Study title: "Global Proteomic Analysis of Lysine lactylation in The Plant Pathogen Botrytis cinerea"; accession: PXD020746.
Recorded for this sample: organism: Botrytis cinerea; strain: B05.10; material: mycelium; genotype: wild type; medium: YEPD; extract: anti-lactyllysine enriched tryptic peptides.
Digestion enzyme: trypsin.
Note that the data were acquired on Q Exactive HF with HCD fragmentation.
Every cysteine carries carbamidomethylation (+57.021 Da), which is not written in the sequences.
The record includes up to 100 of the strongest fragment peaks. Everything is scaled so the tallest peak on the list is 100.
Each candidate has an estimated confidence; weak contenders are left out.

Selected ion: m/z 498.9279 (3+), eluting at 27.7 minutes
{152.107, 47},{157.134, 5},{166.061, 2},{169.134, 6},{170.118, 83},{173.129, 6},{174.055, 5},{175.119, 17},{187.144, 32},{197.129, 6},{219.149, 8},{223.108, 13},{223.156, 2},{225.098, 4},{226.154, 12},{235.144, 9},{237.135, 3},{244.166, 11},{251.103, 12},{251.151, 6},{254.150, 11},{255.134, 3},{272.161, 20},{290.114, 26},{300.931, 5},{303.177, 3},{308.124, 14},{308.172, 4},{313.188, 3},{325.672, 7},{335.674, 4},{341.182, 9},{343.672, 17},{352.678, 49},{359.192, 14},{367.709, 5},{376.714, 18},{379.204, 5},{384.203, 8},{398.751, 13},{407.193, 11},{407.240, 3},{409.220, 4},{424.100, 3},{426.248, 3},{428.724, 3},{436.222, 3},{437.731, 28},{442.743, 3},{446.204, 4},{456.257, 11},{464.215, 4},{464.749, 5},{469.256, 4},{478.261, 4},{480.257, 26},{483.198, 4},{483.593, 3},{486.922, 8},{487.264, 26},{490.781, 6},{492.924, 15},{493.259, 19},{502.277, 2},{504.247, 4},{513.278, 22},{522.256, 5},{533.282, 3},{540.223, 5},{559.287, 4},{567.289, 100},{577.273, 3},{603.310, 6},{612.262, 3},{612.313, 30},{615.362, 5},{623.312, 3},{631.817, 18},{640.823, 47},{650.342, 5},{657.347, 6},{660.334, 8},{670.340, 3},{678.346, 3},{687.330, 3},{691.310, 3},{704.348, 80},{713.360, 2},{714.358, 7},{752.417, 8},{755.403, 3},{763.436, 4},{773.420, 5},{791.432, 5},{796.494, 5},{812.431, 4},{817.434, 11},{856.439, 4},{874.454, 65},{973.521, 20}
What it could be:
  K(+86.04)GSYVGIHSTGFR (90%)
PTMs: hydroxyisobutyrylation on K1
Formula: C67H103N19O20
Calculated monoisotopic mass: 1493.7627 Da
Precursor mass error: -0.5 ppm
Intensity explained: 66%
Cleavages seen: 10 of 12
Residues whose order the peaks leave open: T10-F12
Interpreted peaks:
  567.289 y5
  704.348 y6
  874.454 y8
  352.678 y6++
  640.823 y12++
  187.144 a1
  612.313 y11++
  437.731 y8++
  487.264 y9++
  480.257 y4
  290.114 internal GSY-H2O
  272.161 b2
  973.521 y9
  493.259 precursor-H2O+++ isotope
  631.817 y12-H2O++
  343.672 y6-H2O++
  175.119 y1
  492.924 precursor-H2O+++
  359.192 b3
  308.124 internal GSY
  223.108 internal SY-CO
  251.103 internal SY
  254.150 b2-H2O
  817.434 y7
  244.166 a2
  407.193 internal GSYV
  341.182 b3-H2O
  660.334 b6-H2O
  251.151 internal IH
  603.310 b5-H2O
  773.420 b7-H2O
  522.256 b4
  791.432 b7
  464.749 b8++
  225.098 internal HS
  504.247 b4-H2O
  478.261 y9-H2O++
  856.439 y8-H2O
  308.172 internal GIH
  763.436 a7
  409.220 y7++
  678.346 b6
  407.240 internal VGIH
  428.724 y8-H2O++
  255.134 b2-NH3
  223.156 internal IH-CO